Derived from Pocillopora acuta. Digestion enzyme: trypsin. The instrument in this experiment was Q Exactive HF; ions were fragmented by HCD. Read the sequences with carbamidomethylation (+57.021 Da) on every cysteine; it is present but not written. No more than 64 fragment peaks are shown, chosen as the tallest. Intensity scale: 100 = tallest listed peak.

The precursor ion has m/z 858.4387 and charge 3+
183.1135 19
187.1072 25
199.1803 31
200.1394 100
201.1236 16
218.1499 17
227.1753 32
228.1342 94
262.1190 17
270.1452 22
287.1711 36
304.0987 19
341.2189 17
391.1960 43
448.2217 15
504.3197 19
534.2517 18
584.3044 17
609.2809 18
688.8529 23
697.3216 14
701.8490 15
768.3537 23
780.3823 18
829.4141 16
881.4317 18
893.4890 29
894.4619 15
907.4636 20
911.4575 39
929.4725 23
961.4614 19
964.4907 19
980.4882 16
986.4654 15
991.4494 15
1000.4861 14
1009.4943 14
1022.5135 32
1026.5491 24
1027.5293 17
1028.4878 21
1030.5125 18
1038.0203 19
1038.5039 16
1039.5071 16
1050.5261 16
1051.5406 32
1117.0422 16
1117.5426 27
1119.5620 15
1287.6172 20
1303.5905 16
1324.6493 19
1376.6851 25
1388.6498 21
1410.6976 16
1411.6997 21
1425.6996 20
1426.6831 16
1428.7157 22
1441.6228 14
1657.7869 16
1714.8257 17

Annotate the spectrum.
200.14: a2 | 201.12: y2-NH3 | 218.15: y2 | 228.13: b2 | 341.22: b3 | 534.25: y5 | 697.32: y6 | 768.35: y7 | 829.41: y16²⁺ | 881.43: y8 | 894.46: b18-H2O²⁺ | 907.46: y18²⁺ | 964.49: y19²⁺ | 980.49: y9 | 1038.02: y20²⁺ | 1051.54: y10 | 1117.04: y22²⁺ | 1117.54: y22²⁺ isotope | 1428.72: y14-NH3 | 1657.79: y16 | 1714.83: y17

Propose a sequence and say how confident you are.
1. NIISAFNVGPDGTHVAVIAYSNDAK [99%]